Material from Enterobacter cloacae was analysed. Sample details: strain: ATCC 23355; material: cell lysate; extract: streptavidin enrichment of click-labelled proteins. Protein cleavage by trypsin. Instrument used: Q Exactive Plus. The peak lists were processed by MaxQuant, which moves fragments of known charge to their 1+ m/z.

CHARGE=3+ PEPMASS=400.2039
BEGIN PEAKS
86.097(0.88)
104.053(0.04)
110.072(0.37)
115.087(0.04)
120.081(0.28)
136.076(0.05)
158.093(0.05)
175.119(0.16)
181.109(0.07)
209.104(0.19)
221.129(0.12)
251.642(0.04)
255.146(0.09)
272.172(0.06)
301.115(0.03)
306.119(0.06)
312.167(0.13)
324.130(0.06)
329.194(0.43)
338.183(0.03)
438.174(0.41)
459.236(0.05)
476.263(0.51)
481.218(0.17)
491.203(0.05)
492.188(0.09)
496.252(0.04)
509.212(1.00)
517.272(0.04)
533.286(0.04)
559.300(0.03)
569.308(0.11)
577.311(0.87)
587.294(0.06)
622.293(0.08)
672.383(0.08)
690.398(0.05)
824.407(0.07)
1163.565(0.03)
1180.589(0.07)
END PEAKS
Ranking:
* HADNALTFGPR (almost certain)
Mods: none | Chemical formula: C52H79N17O16 | Mass error: +0.7 ppm | Cleavages seen: 9 of 10 | Protein match: Large ribosomal subunit protein uL6 (rplF, A0ABD0BZV8) | Residues: 45-55 | Residues whose order the peaks leave open: H1-A2
Assignments: [(86.097, "immonium L/I"), (110.072, "immonium H"), (120.081, "immonium F"), (158.093, "y(1)-NH3"), (175.119, "y(1)"), (181.109, "a(2)"), (209.104, "b(2)"), (255.146, "y(2)-NH3"), (272.172, "y(2)"), (301.115, "internal ADN"), (306.119, "b(3)-H2O"), (312.167, "y(3)-NH3"), (324.130, "b(3)"), (329.194, "y(3)"), (438.174, "b(4)"), (459.236, "y(4)-NH3"), (476.263, "y(4)"), (481.218, "a(5)"), (491.203, "b(5)-H2O"), (492.188, "b(5)-NH3"), (509.212, "b(5)"), (559.300, "y(5)-H2O"), (577.311, "y(5)"), (622.293, "b(6)"), (672.383, "y(6)-H2O"), (690.398, "y(6)")]